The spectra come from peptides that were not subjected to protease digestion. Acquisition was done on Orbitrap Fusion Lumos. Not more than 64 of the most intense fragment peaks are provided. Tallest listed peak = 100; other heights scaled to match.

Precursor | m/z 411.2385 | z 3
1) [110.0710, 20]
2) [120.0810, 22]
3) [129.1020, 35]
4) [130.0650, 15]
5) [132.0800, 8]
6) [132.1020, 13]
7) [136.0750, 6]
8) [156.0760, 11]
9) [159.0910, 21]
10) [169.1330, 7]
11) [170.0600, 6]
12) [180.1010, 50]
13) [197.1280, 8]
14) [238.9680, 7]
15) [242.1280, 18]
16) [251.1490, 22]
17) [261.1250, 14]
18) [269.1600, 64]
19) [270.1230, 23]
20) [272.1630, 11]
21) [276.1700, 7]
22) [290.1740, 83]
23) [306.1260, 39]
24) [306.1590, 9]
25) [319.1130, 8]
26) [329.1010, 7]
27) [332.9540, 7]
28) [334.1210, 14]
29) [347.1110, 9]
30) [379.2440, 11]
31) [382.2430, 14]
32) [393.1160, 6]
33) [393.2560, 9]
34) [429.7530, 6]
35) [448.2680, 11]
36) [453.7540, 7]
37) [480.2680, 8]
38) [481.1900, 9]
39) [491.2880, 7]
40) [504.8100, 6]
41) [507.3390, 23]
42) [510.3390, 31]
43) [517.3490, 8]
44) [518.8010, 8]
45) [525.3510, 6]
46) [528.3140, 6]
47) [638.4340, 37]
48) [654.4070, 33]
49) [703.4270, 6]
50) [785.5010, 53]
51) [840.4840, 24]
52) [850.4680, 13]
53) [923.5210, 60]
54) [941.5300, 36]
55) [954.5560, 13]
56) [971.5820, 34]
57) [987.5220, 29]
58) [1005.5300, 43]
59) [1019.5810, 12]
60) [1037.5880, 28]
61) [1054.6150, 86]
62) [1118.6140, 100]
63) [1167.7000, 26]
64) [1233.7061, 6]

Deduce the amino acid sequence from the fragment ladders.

The neutral mass of the precursor (m/z 411.2385, 3+) is 1230.694 Da.

The y ladder begins at 19.018 (water plus a proton) and is read from the C-terminus:
y1 132.1020: +113.0842 = L/I
y2 269.1600: +137.0580 = H
y3 382.2430: +113.0830 = L/I
y4 510.3390: +128.0960 = K
y5 638.4340: +128.0950 = K
y6 785.5010: +147.0670 = F
y7 971.5820: +186.0810 = W
y8 1118.6140: +147.0320 = M(+15.99)
MH+ exceeds the last y ion by 113.09, corresponding to L/I

b-ion series, N-terminus onward, starting at 1.007 (a proton):
b2 261.1250: +260.1177 = a gap (could be L/I + M(+15.99), or P + Y, in either order)
b ion 850.4680: +589.3430 = residues left unassigned
From the last b ion to the whole peptide (MH+ - H2O): 363.22 = residues left unassigned

Result: IM(+15.99)WFKKLHL, 1230.695 Da (calculated). The ladders do not distinguish L from I.

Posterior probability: 99%
Fragment annotation: 110.07: immonium H, 120.08: immonium F, 132.10: y1, 159.09: immonium W, 197.13: b2-CH4SO, 251.15: y2-H2O, 261.13: b2, 269.16: y2, 379.24: KLH internal, 382.24: y3, 393.26: y6^2, 481.19: M(+15.99)WF internal, 507.34: KKLH internal, 510.34: y4, 517.35: FKKL internal, 638.43: y5, 785.50: y6, 850.47: b6, 954.56: y7-NH3, 971.58: y7, 1054.62: y8-CH4SO, 1118.61: y8